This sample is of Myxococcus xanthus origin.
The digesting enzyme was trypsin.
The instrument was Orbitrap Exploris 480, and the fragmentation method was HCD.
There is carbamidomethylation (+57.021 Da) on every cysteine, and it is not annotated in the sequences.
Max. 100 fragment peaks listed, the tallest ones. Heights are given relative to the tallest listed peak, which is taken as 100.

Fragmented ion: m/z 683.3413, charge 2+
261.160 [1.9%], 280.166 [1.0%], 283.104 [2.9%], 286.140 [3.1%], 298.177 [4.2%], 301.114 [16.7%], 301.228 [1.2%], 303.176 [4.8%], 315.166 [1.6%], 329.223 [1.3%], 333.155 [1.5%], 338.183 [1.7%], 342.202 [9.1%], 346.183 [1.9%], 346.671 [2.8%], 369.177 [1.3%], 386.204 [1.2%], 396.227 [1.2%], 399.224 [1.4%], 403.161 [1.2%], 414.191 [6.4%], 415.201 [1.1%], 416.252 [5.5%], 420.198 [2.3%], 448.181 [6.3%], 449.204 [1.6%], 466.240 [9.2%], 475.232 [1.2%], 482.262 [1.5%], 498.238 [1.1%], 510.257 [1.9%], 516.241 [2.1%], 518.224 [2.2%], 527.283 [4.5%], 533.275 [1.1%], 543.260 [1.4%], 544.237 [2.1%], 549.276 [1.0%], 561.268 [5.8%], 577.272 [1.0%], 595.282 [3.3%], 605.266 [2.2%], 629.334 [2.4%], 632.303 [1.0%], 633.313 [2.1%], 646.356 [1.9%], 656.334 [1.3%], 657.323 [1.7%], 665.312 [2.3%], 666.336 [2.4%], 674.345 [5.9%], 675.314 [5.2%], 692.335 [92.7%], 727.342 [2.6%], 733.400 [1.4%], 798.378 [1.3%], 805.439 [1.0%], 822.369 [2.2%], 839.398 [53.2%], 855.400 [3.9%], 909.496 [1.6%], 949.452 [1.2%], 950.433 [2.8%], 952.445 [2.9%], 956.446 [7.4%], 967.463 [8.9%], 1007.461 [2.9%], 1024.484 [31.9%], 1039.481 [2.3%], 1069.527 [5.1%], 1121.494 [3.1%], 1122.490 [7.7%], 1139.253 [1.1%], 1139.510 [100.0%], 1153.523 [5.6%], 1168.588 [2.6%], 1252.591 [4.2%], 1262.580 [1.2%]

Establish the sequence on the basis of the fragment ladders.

The neutral mass is 1364.668 Da for the 2+ precursor at m/z 683.3413.

Series: y; read from: C-terminus; start: water plus a proton (19.018):
y2 303.176: +284.158 = a gap that may be Q + R (this step gives no order)
y3 466.240: +163.064 = Y
y4 595.282: +129.042 = E
y5 692.335: +97.053 = P
y6 839.398: +147.063 = F
y7 967.463: +128.065 = Q
y8 1024.484: +57.021 = G
y9 1139.510: +115.026 = D
y10 1252.591: +113.081 = L/I
Step from the last y ion to MH+: 113.08 = L/I

b ions in order from the N-terminus, measured from a proton (1.007):
b(n) 342.202: +341.195 = a gap of unknown composition
b(n) 399.224: +57.022 = G
b(n) 527.283: +128.059 = Q
b(n) 674.345: +147.062 = F

From these steps alone: LLDGQFPEY[284.158 Da]. Leu and Ile weigh the same, so both are written L.

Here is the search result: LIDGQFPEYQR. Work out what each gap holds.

QR accounts for the 284.158 gap (calc. 284.160).
Calculated mass 1364.672 Da; observed 1364.668 Da.

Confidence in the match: 0.99
Peaks accounted for:
* 303.176 = y2
* 466.240 = y3
* 595.282 = y4
* 692.335 = y5
* 346.671 = y5++
* 839.398 = y6
* 967.463 = y7
* 1024.484 = y8
* 1139.510 = y9
* 1252.591 = y10
* 342.202 = b3
* 399.224 = b4
* 527.283 = b5
* 674.345 = b6
* 577.272 = y4-H2O
* 675.314 = y5-NH3
* 822.369 = y6-NH3
* 949.452 = y7-H2O
* 950.433 = y7-NH3
* 475.232 = y7-H2O++
* 1007.461 = y8-NH3
* 1121.494 = y9-H2O
* 1122.490 = y9-NH3
* 510.257 = b5-NH3
* 656.334 = b6-H2O
* 657.323 = b6-NH3
* 646.356 = a6
* 286.140 = internal-IDG
* 301.114 = internal-DGQ
* 333.155 = internal-GQF
* 448.181 = internal-DGQF
* 518.224 = internal-PEYQ